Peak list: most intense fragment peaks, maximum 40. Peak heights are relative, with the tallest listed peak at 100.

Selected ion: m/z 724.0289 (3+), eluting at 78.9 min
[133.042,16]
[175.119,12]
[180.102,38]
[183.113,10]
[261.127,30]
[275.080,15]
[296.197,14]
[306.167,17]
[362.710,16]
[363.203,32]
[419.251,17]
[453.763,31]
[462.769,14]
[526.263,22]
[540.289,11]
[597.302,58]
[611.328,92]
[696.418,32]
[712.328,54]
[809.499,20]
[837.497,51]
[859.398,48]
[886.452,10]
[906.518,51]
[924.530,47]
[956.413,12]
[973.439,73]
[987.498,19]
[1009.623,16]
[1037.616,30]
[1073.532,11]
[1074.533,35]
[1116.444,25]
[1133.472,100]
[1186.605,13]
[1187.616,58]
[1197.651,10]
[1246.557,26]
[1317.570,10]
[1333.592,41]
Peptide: RPGSAAAIISLC[Carbamidomethyl]NFDAYSTR, high, 99%
Modifications: carbamidomethylation on C12
Precursor mass error: +0.5 ppm
Precursor neutral mass: 2169.065 Da
Order not fixed by the main ion series: R1-A6, S18-T19
Fragment ions:
[133.042,16] <Imm-C(cam)>
[175.119,12] <y1>
[180.102,38] <unknown>
[183.113,10] <unknown>
[261.127,30] <unknown>
[275.080,15] <internal-C[Carbamidomethyl]N>
[296.197,14] <unknown>
[306.167,17] <b7++>
[362.710,16] <b8++>
[363.203,32] <y3>
[419.251,17] <b9++>
[453.763,31] <b10-H2O++>
[462.769,14] <b10++>
[526.263,22] <y4>
[540.289,11] <b6>
[597.302,58] <y5>
[611.328,92] <b7>
[696.418,32] <unknown>
[712.328,54] <y6>
[809.499,20] <a9>
[837.497,51] <b9>
[859.398,48] <y7>
[886.452,10] <unknown>
[906.518,51] <b10-H2O>
[924.530,47] <b10>
[956.413,12] <y8-NH3>
[973.439,73] <y8>
[987.498,19] <unknown>
[1009.623,16] <a11>
[1037.616,30] <b11>
[1073.532,11] <unknown>
[1074.533,35] <unknown>
[1116.444,25] <y9-NH3>
[1133.472,100] <y9>
[1186.605,13] <unknown>
[1187.616,58] <unknown>
[1197.651,10] <b12>
[1246.557,26] <y10>
[1317.570,10] <unknown>
[1333.592,41] <y11>

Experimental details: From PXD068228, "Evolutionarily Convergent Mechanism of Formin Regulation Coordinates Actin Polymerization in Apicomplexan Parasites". Origin (species): Toxoplasma gondii ME49. The enzyme used for digestion was trypsin. The mass spectrometer used for acquisition was Orbitrap Eclipse.